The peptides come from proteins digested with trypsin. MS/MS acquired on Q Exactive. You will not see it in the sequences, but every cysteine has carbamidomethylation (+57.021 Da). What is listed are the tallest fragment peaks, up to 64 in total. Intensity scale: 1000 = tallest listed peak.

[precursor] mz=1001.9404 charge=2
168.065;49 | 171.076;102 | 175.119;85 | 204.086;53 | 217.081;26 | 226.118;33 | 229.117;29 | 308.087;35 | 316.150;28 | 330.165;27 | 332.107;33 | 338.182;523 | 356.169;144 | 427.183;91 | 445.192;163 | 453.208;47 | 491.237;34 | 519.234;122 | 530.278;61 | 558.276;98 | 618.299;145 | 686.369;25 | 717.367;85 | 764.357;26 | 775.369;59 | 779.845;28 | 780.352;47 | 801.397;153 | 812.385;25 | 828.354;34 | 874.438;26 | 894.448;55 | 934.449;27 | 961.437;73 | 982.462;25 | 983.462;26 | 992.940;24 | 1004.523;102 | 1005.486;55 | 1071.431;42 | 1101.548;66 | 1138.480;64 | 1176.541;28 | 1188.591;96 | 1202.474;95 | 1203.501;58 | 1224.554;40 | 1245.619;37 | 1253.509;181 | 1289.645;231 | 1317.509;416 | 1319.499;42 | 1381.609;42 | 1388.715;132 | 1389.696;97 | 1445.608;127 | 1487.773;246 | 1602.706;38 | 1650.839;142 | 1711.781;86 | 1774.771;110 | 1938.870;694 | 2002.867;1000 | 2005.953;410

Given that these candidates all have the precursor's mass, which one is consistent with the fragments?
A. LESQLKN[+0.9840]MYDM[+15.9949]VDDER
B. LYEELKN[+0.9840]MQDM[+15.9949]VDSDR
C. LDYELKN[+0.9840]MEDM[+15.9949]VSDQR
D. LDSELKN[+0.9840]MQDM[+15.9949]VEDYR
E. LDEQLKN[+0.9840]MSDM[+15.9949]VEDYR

Candidate D, LDSELKN[+0.9840]MQDM[+15.9949]VEDYR.

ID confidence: 0.99
Labelled peaks: precursor 2002.867; y2 338.182; y10 1317.509; y10-64 1253.509; b4 445.192; b7 801.397; y11 1445.608; y14 1774.771; b5 558.276; y9 1202.474; b4-18 427.183; y1 175.119; y9-64 1138.480; a5 530.278; y3 453.208; y12^2+i 780.352; y11-64 1381.609; y8 1071.431; y6 828.354; int DSE 332.107; b2 229.117; y12^2 779.845; b3 316.150; int SEL 330.165; y6-64 764.357; b6 686.369; precursor-18^2 992.940